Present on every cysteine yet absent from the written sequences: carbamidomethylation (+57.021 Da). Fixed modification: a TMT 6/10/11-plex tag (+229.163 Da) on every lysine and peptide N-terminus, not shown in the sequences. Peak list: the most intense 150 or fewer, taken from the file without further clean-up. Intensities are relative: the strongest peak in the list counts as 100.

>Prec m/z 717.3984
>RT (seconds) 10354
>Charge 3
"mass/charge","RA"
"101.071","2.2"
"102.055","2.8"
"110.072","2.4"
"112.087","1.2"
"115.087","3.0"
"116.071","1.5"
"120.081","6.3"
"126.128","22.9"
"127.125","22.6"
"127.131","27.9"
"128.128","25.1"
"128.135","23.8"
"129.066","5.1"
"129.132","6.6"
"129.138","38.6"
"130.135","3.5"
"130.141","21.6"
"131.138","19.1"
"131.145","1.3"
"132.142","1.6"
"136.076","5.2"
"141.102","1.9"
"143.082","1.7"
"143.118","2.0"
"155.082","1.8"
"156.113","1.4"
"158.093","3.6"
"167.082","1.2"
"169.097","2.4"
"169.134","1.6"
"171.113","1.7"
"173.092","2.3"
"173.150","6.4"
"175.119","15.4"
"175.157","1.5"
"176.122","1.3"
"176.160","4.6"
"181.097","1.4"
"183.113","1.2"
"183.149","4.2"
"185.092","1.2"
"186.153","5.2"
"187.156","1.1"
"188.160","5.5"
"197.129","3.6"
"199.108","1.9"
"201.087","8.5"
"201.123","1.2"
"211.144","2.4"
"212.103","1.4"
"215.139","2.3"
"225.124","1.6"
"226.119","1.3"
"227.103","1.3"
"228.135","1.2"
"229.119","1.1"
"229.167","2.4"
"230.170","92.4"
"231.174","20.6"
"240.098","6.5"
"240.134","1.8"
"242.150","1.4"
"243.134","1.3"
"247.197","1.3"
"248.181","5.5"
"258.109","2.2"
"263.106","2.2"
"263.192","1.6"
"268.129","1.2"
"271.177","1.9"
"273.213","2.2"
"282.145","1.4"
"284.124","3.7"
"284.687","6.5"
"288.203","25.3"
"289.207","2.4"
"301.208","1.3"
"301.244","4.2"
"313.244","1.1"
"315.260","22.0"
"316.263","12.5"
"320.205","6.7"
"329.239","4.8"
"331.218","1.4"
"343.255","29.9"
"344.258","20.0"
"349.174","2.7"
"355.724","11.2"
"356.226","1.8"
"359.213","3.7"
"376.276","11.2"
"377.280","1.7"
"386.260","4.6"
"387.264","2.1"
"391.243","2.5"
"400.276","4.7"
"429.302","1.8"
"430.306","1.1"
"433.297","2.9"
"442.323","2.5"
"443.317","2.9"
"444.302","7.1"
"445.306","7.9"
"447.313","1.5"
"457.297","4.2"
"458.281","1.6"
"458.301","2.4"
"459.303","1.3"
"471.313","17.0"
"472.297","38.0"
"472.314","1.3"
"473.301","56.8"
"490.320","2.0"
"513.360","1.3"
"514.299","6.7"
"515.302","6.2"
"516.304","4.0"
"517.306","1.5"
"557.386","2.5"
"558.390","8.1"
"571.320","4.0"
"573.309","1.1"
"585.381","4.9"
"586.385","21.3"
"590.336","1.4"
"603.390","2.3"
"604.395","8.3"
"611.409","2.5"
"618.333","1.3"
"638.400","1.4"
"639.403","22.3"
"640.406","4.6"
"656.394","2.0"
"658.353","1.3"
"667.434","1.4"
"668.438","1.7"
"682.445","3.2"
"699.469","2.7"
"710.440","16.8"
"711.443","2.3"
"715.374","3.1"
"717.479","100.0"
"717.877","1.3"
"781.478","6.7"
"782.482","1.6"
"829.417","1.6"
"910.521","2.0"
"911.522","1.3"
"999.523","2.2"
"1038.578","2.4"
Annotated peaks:
- 175.119: y1 +R
- 288.203: y2 +L
- 571.320: y5 +PAD
- 658.353: y6 +S
- 715.374: y7 +G
- 829.417: y8 +N
- 999.523: y10 +GL
- 343.255: b1 +L
- 400.276: b2 +G
- 471.313: b3 +A
- 639.403: b5 +PA
- 710.440: b6 +A
- 781.478: b7 +A
- 910.521: b8 +E
- 1038.578: b9 +Q
- 158.093: y1-NH3
- 271.177: y2-NH3
- 315.260: a1
- 443.317: a3
- 611.409: a5
- 682.445: a6
- 226.119: GAP internal
- 240.134: APA internal
- 284.124: PAD internal
- 101.071: Q immonium
- 102.055: E immonium
- 112.087: R-NH3 immonium
- 230.170: intact tag
- 126.128: reporter ion
- 127.125: reporter ion
- 127.131: reporter ion
- 128.128: reporter ion
- 128.135: reporter ion
- 129.132: reporter ion
- 129.138: reporter ion
- 130.135: reporter ion
- 130.141: reporter ion
- 131.138: reporter ion
- 131.145: reporter ion
- 132.142: reporter ion isotope
- 176.122: y1 isotope
- 231.174: intact tag isotope
- 289.207: y2 isotope
- 472.314: b3 isotope
- 640.406: b5 isotope
- 711.443: b6 isotope
- 782.482: b7 isotope
- 911.522: b8 isotope
Peptide: LGAPAAAEQLGLNGSPADLR (confidence 99%)
PTMs: only the fixed ones
Monoisotopic mass: 2149.1694 Da
Error: +1.8 ppm
Intensity explained: 50%
Observed mass: 2149.173 Da
Order not shown by the fragments: P4-A5, G11-L12, P16-D18

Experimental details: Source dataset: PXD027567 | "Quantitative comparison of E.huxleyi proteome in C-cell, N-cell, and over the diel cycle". Material from Emiliania huxleyi was analysed. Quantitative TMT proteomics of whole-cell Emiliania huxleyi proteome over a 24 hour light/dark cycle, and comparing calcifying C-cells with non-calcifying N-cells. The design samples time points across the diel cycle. The peptides come from proteins digested with trypsin. The fragmentation method was HCD, and the measurements were made on Q Exactive HF.